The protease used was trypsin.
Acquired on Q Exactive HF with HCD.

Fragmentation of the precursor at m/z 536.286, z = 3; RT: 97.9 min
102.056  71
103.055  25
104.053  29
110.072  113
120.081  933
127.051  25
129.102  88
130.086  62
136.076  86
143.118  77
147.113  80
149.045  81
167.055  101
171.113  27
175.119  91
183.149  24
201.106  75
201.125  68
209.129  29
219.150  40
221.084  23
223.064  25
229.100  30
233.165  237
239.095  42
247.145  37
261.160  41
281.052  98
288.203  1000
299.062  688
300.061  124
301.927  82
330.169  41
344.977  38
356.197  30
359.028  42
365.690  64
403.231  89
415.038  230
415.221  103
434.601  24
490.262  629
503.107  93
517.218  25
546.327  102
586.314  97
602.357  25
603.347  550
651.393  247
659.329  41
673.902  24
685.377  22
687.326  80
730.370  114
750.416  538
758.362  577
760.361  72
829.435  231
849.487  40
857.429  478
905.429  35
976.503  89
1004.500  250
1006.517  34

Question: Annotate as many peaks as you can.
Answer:
175.119  y1 +R
288.203  y2 +I
403.231  y3 +D
490.262  y4 +S
603.347  y5 +I
750.416  y6 +F
849.487  y7 +V
517.218  b5
687.326  b7 +GL
758.362  b8 +A
857.429  b9 +V
1004.500  b10 +F
586.314  y5-NH3
659.329  a7
730.370  a8
829.435  a9
976.503  a10
143.118  internal-GL-CO
171.113  internal-GL
201.125  internal-IS
219.150  internal-VF-CO
233.165  internal-FI-CO
247.145  internal-VF
261.160  internal-FI
104.053  immonium M
120.081  immonium F

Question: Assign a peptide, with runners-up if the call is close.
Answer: GDGMRGLAVFISDIR
Conf.: very strong

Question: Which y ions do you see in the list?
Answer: y1, y2, y3, y4, y5, y6 and y7.

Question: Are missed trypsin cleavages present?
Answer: 1, on the C-terminal side of R5.

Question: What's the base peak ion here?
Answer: You are looking at y2 at m/z 288.203, which corresponds to the last 2 residues (IR), charge 1+.